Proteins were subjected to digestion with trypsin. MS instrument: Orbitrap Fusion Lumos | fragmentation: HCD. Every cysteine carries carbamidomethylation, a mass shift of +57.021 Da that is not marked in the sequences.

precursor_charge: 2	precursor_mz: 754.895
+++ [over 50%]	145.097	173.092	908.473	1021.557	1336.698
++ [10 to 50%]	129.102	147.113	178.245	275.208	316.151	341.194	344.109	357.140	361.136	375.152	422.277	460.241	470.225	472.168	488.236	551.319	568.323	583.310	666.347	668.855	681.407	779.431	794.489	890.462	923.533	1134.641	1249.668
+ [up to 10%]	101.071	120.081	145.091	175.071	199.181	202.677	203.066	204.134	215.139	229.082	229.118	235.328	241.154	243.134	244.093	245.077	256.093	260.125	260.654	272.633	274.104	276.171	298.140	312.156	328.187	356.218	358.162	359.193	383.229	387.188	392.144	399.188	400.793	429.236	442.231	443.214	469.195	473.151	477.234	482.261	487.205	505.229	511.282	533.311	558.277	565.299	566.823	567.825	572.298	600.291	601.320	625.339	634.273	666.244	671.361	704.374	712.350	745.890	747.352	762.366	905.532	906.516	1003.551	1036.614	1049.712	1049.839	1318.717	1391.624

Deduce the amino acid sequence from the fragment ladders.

The precursor is at m/z 754.895, its charge is 2+, and its neutral mass is 1507.775 Da.

y ladder as read from the C-terminus, with water plus a proton (19.018) as the base:
y1 147.113: +128.095 = K
y2 275.208: +128.095 = K
y3 422.277: +147.069 = F
y4 551.319: +129.042 = E
y5 666.347: +115.028 = D
y6 779.431: +113.084 = L/I
y7 908.473: +129.042 = E
y8 1021.557: +113.084 = L/I
y9 1134.641: +113.084 = L/I
y10 1249.668: +115.027 = D
y11 1336.698: +87.030 = S
Taking the last y ion from MH+ leaves 172.08 = a gap (could be A + T, in either order)

b series, reading in from the N-terminus, initial value a proton (1.007):
b2 173.092: +172.085 = a gap (could be A + T, in either order)
b3 260.125: +87.033 = S
b4 375.152: +115.027 = D
b5 488.236: +113.084 = L/I
b6 601.320: +113.084 = L/I

Putting the steps together: [172.085]SDLLELDEFKK. This is not a full sequence. L stands for leucine or isoleucine, which have the same mass.

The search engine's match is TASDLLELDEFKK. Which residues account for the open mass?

172.085: TA, 172.085 by calculation
Peptide mass: 1507.777 Da (calculated).

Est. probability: 99%
Annotation:
* 1021.557 = y8
* 908.473 = y7
* 145.097 = a2
* 173.092 = b2
* 1336.698 = y11
* 779.431 = y6
* 375.152 = b4
* 1134.641 = y9
* 1249.668 = y10
* 666.347 = y5
* 551.319 = y4
* 129.102 = y1-H2O
* 316.151 = internal SDL
* 668.855 = y11²⁺
* 422.277 = y3
* 357.140 = b4-H2O
* 275.208 = y2
* 460.241 = a5
* 470.225 = b5-H2O
* 488.236 = b5
* 890.462 = y7-H2O
* 583.310 = b6-H2O
* 147.113 = y1
* 260.125 = b3
* 276.171 = internal FK
* 567.825 = y9²⁺
* 274.104 = internal ASD
* 358.162 = internal ELD
* 245.077 = internal DE
* 625.339 = y10²⁺
* 511.282 = y8²⁺
* 243.134 = internal LE
* 505.229 = internal LDEF
* 601.320 = b6
* 392.144 = internal DEF
* 1003.551 = y8-H2O
* 487.205 = internal ELDE
* 203.066 = internal SD
* 712.350 = b7-H2O
* 215.139 = internal LE-CO
* 256.093 = internal ASD-H2O
* 229.118 = internal DL
* 175.071 = internal SD-CO
* 429.236 = internal SDLL
* 356.218 = internal LLE
* 704.374 = y12²⁺
* 298.140 = internal SDL-H2O
* 533.311 = y4-H2O
* 387.188 = internal ASDL
* 120.081 = Imm-F
* 745.890 = p-H2O²⁺